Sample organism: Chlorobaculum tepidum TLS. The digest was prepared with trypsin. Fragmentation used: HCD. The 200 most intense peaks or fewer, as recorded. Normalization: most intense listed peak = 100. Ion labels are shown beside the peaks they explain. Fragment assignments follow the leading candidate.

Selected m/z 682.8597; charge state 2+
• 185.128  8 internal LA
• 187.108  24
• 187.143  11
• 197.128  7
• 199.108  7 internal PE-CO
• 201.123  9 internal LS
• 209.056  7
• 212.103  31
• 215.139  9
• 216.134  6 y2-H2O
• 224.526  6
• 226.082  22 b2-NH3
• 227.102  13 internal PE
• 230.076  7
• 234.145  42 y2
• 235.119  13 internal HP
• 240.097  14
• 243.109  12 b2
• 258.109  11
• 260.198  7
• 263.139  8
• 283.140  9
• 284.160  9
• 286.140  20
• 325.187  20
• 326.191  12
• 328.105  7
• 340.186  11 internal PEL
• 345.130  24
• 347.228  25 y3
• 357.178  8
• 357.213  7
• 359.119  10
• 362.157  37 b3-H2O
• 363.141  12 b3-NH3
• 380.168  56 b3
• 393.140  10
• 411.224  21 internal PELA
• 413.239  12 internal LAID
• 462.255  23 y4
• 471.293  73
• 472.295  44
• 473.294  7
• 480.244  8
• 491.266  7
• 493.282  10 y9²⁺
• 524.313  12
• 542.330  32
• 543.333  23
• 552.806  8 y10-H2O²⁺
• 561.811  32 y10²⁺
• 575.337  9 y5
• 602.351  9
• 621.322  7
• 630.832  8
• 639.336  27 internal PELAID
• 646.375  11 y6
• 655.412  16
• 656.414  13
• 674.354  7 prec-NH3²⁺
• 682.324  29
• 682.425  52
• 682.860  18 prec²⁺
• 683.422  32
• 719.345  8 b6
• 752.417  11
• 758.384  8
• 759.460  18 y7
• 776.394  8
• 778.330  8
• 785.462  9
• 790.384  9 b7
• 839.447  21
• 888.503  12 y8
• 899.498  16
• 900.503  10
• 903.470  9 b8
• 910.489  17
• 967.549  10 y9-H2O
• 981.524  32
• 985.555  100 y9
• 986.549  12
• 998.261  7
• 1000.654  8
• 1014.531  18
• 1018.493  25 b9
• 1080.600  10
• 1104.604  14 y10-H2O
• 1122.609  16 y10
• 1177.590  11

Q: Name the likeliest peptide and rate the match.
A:
  NQHPELAIDLSK, probability 0.99

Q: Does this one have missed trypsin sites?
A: No missed cleavages.